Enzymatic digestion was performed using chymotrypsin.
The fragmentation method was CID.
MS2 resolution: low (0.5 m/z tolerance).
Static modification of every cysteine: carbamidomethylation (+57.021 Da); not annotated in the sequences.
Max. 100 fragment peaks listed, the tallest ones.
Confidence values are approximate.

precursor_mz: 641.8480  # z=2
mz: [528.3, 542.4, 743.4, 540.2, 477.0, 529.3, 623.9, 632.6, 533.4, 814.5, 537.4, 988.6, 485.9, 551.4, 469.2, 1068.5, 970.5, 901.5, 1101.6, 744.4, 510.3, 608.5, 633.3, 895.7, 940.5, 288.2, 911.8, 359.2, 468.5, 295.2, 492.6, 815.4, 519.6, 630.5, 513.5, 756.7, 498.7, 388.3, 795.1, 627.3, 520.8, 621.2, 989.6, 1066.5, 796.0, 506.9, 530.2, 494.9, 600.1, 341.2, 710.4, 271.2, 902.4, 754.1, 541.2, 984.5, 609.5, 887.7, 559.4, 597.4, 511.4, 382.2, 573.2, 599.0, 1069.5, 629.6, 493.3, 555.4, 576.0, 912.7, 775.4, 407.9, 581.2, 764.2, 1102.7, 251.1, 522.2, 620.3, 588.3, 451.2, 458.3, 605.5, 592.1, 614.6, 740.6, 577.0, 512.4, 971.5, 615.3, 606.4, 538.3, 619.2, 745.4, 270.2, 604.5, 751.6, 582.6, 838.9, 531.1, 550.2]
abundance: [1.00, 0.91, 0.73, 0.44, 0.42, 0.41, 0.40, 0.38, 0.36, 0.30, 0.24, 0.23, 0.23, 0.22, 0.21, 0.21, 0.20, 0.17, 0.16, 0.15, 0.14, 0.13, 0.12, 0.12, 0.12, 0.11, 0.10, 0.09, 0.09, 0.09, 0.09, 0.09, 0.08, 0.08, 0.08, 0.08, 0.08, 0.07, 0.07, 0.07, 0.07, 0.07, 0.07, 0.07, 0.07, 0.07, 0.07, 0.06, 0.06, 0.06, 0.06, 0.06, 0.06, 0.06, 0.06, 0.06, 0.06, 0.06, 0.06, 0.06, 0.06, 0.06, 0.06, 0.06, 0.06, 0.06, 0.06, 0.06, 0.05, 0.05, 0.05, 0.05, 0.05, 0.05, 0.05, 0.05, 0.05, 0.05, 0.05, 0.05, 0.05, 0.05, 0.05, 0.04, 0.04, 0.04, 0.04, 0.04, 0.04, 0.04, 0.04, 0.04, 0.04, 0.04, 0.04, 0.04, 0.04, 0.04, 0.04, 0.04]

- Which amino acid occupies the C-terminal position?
  It is tyrosine (Y).

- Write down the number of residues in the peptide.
  A total of 12 residues.

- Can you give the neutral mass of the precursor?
  Mass (neutral) 1281.681 Da, computed as (m/z − 1.00728) × 2.

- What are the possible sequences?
  #1 TIKTEAVASSLY	99%

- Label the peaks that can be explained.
  295.2 → y2
382.2 → y3
469.2 → y4
540.2 → y5
710.4 → y7
940.5 → y9
1068.5 → y10
573.2 → b5
743.4 → b7
814.5 → b8
901.5 → b9
988.6 → b10
1101.6 → b11
551.4 → b11++
555.4 → b5-H2O
627.3 → b6-NH3
970.5 → b10-H2O
632.6 → precursor-H2O++
541.2 → y5 isotope
744.4 → b7 isotope
815.4 → b8 isotope
902.4 → b9 isotope
989.6 → b10 isotope
1069.5 → y10 isotope
1102.7 → b11 isotope

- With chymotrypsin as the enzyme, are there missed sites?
  The number of missed sites is 1: after L11.

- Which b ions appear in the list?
  b5, b7, b8, b9, b10 and b11.